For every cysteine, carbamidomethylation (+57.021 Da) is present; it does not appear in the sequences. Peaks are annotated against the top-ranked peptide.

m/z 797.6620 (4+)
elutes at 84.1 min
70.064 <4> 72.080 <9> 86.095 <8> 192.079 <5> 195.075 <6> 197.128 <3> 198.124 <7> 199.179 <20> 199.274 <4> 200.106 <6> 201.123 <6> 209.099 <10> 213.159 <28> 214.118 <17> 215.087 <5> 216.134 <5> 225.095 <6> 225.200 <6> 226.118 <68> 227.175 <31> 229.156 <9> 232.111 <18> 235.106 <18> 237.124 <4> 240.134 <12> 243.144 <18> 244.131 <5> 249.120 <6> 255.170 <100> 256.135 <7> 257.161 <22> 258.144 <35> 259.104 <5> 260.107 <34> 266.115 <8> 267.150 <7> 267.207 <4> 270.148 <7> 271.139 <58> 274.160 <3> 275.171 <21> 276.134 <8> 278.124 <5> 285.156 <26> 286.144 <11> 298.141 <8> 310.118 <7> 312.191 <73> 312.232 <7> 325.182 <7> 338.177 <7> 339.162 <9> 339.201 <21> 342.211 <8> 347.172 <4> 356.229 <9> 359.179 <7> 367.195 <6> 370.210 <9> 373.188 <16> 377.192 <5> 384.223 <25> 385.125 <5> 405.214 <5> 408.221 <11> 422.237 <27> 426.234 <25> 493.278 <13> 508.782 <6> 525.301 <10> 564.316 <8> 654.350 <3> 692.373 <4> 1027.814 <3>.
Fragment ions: y2 +QK 275.171; y3 +F 422.237; y4 +A 493.278; y5 +A 564.316; y6 +Q 692.373; y9^2 +PQV 508.782; b2 +[+27.9949]-LL 255.170; b3 +G 312.191; b4 +N 426.234; b5 +V 525.301; y2-H2O 257.161; y2-NH3 258.144; y3-NH3 405.214; y6-NH3^2 338.177; b4-H2O 408.221; a2 227.175; internal-GNV 271.139; internal-LGN 285.156; internal-AFQ 347.172; internal-VQAA 370.210; internal-LVC 373.188; internal-LGNV 384.223; immonium P 70.064; immonium V 72.080; immonium L/I 86.095
Putative IDs:
1. [+27.9949]-LLGNVLVCVLAHHFGHDFNPQVQAAFQK - 35%

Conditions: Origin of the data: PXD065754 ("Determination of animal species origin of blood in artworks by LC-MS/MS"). The sample: extract: tryptic peptide digest. The enzyme used for digestion was trypsin. The instrument was timsTOF HT.